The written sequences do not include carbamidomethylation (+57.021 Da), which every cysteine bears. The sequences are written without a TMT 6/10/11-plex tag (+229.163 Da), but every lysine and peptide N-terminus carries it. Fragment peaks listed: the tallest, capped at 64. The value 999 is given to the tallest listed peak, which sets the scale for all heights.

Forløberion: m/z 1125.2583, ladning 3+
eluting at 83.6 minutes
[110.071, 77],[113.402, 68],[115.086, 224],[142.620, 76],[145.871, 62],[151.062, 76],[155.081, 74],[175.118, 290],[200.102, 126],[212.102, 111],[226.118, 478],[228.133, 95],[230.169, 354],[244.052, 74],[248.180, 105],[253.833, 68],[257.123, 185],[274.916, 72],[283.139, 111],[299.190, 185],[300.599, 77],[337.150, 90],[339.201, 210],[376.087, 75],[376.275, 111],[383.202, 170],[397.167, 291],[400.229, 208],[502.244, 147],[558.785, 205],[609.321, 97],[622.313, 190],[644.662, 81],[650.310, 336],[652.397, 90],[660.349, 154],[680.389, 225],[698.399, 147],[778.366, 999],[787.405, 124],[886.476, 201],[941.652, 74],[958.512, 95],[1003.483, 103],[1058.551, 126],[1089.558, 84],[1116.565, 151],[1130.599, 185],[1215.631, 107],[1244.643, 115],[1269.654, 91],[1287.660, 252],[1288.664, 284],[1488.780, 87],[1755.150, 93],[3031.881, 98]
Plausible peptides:
* S[+79.9663]PGVQPQLVLGGAAQTASLGTATAVQTGTPQR isolated at M+2 | probable, 85%
* anything else | unlikely, 15%
PTMs: phosphorylation on S1
Elemental formula: C138[13C]4H241N41[15N]O50P
Share of listed intensity explained: 62%
Taxon: Homo sapiens
Measured neutral mass: 3372.753 Da (M+2 peak)
Order taken from the database: P2-V4, P6-Q7, L10-L19, G20-A22, T23-A24, Q26-T29, P30-Q31
Peaks accounted for:
  175.118 y1
  400.229 y3
  787.405 y7
  886.476 y8
  1058.551 y10
  1287.660 y13
  397.167 b1
  650.310 b4
  778.366 b5
  1003.483 b7
  1116.565 b8
  1215.631 b9
  383.202 y3-NH3
  1269.654 y13-H2O
  680.389 b5-H3PO4
  622.313 a4
  155.081 internal PG
  200.102 internal AQ
  226.118 internal QP
  228.133 internal VQ
  257.123 internal GGAA
  339.201 internal PQL
  230.169 intact tag
  1288.664 y13 isotope

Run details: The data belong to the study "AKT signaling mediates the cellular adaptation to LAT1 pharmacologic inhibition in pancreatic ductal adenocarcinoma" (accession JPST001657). The sample comes from Homo sapiens. enzyme=trypsin. Instrument | Q Exactive.